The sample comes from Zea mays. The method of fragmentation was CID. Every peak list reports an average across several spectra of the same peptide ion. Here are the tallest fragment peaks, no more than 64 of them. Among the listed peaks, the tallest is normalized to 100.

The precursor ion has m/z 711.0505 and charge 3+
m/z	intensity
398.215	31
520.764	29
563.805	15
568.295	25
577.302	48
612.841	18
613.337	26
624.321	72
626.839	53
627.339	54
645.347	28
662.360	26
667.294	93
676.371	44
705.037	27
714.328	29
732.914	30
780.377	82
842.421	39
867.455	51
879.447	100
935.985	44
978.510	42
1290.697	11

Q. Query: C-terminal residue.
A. It is lysine (K).

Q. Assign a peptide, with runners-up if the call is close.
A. FLHGC(cam)VKPTIVVLYQDNK (99%)

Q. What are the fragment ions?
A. y5+ at 667.29, y6+ at 780.38, y7+ at 879.45, y8+ at 978.51, y11++ at 645.35, y15++ at 867.46, y16+++ at 624.32, b3+ at 398.22, b6+ at 714.33, b7+ at 842.42, b9++ at 520.76, b10++ at 577.30, b11++ at 626.84, b12++ at 676.37, b13++ at 732.91, b16++ at 935.99, b10-H2O++ at 568.30, parent-H2O+++ at 705.04, b11++ isotope at 627.34